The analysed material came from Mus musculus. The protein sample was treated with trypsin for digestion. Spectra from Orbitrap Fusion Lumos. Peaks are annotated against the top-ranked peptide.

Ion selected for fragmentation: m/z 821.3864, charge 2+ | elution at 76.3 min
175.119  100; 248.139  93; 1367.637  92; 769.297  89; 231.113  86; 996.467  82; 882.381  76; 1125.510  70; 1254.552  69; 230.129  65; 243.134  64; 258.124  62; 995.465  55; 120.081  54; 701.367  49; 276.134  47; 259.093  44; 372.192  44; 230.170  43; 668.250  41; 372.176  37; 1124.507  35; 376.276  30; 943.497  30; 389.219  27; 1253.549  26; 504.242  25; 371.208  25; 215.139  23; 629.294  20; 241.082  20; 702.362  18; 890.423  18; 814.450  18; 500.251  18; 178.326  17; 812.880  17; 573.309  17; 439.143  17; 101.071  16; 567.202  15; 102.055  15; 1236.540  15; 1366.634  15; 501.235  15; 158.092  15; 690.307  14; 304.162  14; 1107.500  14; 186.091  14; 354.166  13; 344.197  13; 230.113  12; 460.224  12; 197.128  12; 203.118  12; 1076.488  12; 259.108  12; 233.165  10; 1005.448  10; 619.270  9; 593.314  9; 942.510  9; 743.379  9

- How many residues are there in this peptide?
  Residue count: 13.

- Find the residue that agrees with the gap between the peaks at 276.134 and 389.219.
  For a gap of 113.085, the match is leucine or isoleucine (L/I), with residue mass 113.084.

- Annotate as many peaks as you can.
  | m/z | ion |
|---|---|
| 175.119 | y1 +R |
| 439.143 | y3 +C(mmts)D |
| 567.202 | y4 +Q |
| 668.250 | y5 +T |
| 769.297 | y6 +T |
| 882.381 | y7 +L |
| 995.465 | y8 +L |
| 1124.507 | y9 +E |
| 1253.549 | y10 +E |
| 1366.634 | y11 +L |
| 276.134 | b2 +QF |
| 389.219 | b3 +L |
| 158.092 | y1-NH3 |
| 258.124 | b2-H2O |
| 259.108 | b2-NH3 |
| 371.208 | b3-H2O |
| 372.192 | b3-NH3 |
| 500.251 | b4-H2O |
| 501.235 | b4-NH3 |
| 629.294 | b5-H2O |
| 101.071 | a1 |
| 248.139 | a2 |
| 197.128 | internal LT-H2O |
| 215.139 | internal LT |
| 230.113 | internal TQ |
| 241.082 | internal EE-H2O |
| 243.134 | internal LE |
| 259.093 | internal EE |
| 354.166 | internal LEE-H2O |
| 372.176 | internal LEE |
| 102.055 | immonium E |
| 120.081 | immonium F |

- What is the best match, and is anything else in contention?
  QFLEELLTTQC(mmts)DR [99%]

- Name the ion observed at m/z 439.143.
  The identity of the m/z 439.143 peak is y3: the last 3 residues (CDR), charge 1+.